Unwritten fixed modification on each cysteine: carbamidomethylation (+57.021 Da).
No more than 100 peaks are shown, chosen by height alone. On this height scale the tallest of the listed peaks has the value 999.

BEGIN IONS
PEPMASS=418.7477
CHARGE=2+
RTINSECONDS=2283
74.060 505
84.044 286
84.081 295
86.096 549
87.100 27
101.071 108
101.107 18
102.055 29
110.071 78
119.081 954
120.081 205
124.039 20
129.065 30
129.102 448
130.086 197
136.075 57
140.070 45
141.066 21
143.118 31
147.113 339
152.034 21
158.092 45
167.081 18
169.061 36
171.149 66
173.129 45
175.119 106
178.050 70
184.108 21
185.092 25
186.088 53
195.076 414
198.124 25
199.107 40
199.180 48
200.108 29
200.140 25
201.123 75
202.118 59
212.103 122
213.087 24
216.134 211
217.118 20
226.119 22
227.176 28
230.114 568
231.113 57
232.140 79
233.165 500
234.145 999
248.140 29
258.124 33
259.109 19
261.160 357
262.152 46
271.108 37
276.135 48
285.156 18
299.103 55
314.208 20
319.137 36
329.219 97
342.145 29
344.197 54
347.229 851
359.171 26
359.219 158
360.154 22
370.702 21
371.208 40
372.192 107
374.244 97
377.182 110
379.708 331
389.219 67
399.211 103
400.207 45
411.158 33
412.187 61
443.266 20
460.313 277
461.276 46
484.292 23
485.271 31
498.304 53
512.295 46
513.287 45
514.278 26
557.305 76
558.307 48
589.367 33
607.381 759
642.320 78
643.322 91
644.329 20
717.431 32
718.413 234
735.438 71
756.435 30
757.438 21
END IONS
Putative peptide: TQFILSK [high]
Mass error: +0.6 ppm | Explained intensity: 69% | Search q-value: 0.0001 | Measured neutral mass: 835.481 Da
Annotation: a1+ 74.060 | imm(Q-NH3) 84.044 | imm(K-NH3) 84.081 | imm(L/I) 86.096 | imm(L/I) 13C 87.100 | imm(Q) 101.071 | imm(K) 101.107 | imm(F) 120.081 | y1-H2O+ 129.102 | y1-NH3+ 130.086 | y1+ 147.113 | int. LS-CO 173.129 | int. IL-CO 199.180 | int. LS 201.123 | a2+ 202.118 | b2-H2O+ 212.103 | b2-NH3+ 213.087 | y2-H2O+ 216.134 | y2-NH3+ 217.118 | int. IL 227.176 | b2+ 230.114 | int. FI-CO 233.165 | y2+ 234.145 | int. QF-CO 248.140 | int. FI 261.160 | int. QF 276.135 | int. ILS 314.208 | y3-H2O+ 329.219 | y3+ 347.229 | b3-H2O+ 359.171 | y6-H2O++ 359.219 | b3-NH3+ 360.154 | int. FIL 374.244 | b3+ 377.182 | int. QFI 389.219 | y4+ 460.313 | int. FILS 461.276 | y5-H2O+ 589.367 | y5+ 607.381 | y6-H2O+ 717.431 | y6-NH3+ 718.413 | y6+ 735.438

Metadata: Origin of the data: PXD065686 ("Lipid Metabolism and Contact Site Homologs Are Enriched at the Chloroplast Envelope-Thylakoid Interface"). The material is from Lathyrus oleraceus. Experimental condition: material: chloroplast membrane fraction; extract: sucrose gradient membrane fraction, in-gel tryptic digest. Digestion: trypsin. The peptides were measured on Orbitrap Eclipse.